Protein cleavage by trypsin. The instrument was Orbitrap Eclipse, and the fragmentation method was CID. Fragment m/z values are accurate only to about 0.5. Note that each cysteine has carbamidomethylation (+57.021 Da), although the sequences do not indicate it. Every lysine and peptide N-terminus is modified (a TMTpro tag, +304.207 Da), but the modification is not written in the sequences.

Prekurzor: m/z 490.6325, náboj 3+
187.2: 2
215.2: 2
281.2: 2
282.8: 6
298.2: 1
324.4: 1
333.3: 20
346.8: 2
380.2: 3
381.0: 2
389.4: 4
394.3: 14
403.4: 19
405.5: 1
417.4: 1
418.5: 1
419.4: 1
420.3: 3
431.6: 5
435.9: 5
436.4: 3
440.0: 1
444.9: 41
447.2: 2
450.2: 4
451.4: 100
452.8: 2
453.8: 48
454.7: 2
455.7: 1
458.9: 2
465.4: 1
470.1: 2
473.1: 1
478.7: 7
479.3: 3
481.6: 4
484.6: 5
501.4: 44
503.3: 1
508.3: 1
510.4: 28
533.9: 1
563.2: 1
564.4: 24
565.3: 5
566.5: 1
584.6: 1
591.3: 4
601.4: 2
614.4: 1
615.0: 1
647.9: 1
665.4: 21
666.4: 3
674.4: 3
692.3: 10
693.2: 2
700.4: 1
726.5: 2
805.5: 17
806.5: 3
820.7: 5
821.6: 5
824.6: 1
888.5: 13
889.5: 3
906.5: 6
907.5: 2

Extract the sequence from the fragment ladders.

The precursor, m/z 490.6325 with charge state 3+, has neutral mass 1468.876 Da.

Here is the y series, read from the C-terminus and starting from water plus a proton (19.018):
y1 451.4: +432.4 = K(+304.21)
y2 564.4: +113.0 = L/I
y3 665.4: +101.0 = T
Taking the last y ion from MH+ leaves 804.5 = a gap, not read here

b ions in order from the N-terminus, measured from a proton (1.007):
b? 591.3: +590.3 = a gap, not read here
b? 692.3: +101.0 = T
b? 805.5: +113.2 = L/I
b? 906.5: +101.0 = T
From the last b ion to the whole peptide (MH+ - H2O): 545.4 = possibly K(+304.21) + L/I

Reading, N- to C-terminus: {590.3}TLTLK (unresolved stretches are given as masses). L = Leu or Ile.

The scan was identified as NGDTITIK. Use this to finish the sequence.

- [+304.2071]-NGD: calculated 590.298, observed 590.3
Total: 1468.875 Da calculated, 1468.876 Da from the precursor.

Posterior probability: 0.99
Ions assigned: y(2)^2 = 282.8; y(3)^2 = 333.3; b(4)^2 = 346.8; b(5)-H2O^2 = 394.3; b(5)^2 = 403.4; b(6)-H2O^2 = 444.9; y(1) = 451.4; b(6)^2 = 453.8; b(7)-H2O^2 = 501.4; b(7)^2 = 510.4; y(2) = 564.4; y(2)+i = 565.3; b(3) = 591.3; y(3) = 665.4; y(3)+i = 666.4; b(4)-H2O = 674.4; b(4) = 692.3; b(4)+i = 693.2; b(5) = 805.5; b(5)+i = 806.5; b(6)-H2O = 888.5; b(6) = 906.5; b(6)+i = 907.5